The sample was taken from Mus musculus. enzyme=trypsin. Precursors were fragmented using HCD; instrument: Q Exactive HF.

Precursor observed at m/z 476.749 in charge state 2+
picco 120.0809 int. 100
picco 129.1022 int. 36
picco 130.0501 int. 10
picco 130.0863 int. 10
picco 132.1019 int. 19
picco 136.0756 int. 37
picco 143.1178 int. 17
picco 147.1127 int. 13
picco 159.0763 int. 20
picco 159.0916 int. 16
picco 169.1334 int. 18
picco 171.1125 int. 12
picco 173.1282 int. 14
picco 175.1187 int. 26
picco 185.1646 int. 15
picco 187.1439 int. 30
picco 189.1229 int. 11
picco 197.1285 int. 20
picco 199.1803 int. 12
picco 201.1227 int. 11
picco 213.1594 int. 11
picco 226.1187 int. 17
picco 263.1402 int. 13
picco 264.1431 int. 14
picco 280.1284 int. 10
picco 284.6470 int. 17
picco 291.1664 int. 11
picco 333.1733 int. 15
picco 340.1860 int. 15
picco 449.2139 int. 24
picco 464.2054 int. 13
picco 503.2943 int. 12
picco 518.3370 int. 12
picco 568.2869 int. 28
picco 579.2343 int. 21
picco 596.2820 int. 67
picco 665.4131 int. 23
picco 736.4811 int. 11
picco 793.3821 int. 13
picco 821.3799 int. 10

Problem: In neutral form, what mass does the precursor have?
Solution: In daltons, 951.483, from (m/z − 1.00728) × 2.

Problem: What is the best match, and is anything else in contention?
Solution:
#1 YREFPQL - 85%

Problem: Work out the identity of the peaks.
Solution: F immonium (120.0809) | b4 (596.2820) | Y immonium (136.0756) | a4 (568.2869) | b3 (449.2139) | y1 (132.1019) | y3-NH3 (340.1860) | b6 (821.3799)